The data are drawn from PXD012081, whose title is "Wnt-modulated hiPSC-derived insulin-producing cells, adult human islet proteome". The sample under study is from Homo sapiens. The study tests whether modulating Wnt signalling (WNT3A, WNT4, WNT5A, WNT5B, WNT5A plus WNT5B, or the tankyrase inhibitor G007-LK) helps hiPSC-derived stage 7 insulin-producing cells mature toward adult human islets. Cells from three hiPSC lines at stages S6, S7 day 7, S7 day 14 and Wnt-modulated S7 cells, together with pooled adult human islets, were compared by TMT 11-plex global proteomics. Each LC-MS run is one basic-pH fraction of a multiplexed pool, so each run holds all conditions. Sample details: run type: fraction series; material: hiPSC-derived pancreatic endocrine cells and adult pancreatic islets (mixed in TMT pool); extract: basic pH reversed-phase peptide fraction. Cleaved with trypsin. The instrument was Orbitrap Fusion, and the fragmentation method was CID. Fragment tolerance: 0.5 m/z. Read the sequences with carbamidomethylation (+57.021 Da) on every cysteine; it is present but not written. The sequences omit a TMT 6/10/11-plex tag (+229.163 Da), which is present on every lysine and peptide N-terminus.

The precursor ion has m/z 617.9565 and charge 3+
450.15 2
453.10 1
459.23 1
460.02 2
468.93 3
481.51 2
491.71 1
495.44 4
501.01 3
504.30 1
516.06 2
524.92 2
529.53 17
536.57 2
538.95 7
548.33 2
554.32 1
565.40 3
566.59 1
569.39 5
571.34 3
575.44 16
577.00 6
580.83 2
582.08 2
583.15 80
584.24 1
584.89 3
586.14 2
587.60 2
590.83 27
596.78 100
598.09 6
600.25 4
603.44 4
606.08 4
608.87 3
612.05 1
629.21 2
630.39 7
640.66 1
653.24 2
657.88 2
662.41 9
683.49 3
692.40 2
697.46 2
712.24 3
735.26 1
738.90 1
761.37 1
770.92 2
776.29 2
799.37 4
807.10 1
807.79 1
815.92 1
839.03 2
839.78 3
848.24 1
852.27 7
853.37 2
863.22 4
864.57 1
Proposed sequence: ALDYCHSM(+15.99)GIM(+15.99)HR
Posterior probability: 99%
Formula: C74[13C]4H123N22[15N]O23S3
Monoisotopic mass: 1850.8429 Da
Mass error: +2.6 ppm
Intensity explained: 11%
Neutral mass: 1850.848 Da
Order not fixed by the main ion series: A1-D3, S7-M8, G9-R13
Assigned peaks: {"629.21": "y5", "863.22": "y7", "662.41": "y10++", "692.40": "b4", "852.27": "b5", "529.53": "b7-H2O++ or b3", "853.37": "b5 iso1"}